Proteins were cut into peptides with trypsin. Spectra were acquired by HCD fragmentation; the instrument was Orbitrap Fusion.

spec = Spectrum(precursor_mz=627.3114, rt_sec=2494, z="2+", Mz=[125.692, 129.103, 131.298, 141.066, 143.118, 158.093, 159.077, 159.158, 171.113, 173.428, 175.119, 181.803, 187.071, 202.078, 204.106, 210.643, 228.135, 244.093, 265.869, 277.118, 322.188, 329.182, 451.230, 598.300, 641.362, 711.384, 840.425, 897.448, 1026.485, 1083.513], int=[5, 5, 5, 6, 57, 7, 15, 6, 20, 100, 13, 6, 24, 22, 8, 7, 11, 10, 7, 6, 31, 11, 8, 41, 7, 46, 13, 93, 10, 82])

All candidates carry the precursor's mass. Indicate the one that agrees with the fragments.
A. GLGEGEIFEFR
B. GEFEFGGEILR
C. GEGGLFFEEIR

A, namely GLGEGEIFEFR. Match counts for b and y ions: 11 for A, 2 for B and 4 for C.

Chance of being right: 99%
Fragment matches: 143.12 = a2 | 158.09 = y1-17 | 159.08 = internal GE-28 | 171.11 = b2 | 175.12 = y1 | 187.07 = internal GE | 228.14 = b3 | 244.09 = internal GEG | 277.12 = internal FE | 322.19 = y2 | 451.23 = y3 | 598.30 = y4 | 711.38 = y5 | 840.43 = y6 | 897.45 = y7 | 1026.49 = y8 | 1083.51 = y9